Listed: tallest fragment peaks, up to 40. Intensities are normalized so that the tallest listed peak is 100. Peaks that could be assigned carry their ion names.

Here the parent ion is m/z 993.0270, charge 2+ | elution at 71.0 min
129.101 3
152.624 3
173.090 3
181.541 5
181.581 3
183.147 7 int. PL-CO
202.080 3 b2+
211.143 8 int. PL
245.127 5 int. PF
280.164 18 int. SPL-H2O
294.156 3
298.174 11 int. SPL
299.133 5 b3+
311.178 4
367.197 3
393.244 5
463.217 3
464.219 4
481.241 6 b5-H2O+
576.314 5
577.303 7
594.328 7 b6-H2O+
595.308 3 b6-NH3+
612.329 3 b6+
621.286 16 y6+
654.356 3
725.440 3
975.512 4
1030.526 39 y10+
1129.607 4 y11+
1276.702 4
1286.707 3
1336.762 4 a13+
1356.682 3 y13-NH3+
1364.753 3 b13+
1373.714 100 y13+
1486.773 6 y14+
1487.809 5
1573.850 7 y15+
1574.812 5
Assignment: NSPLSLPFVPGRVPPSSFS (0.90)
PTMs: none; Chemical formula: C92H141N23O26; Calculated mass: 1984.0418 Da; Mass error: -1.2 ppm; Cleavages seen: 8 of 18; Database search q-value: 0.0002; Protein: Opiorphin prepropeptide (OPRPN, Q99935); Protein's organism: Homo sapiens; Measured neutral mass: 1984.039 Da; Order not fixed by the main ion series: N1-S2, P7-F8, P10-V13, P14-S19

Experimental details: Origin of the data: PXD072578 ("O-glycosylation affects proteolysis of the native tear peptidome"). The sample was obtained from Homo sapiens. Conditions of this sample: material: tear fluid; extract: endogenous peptides (10 kDa filtrate). Undigested sample; no protease applied. Acquisition: HCD on Orbitrap Eclipse.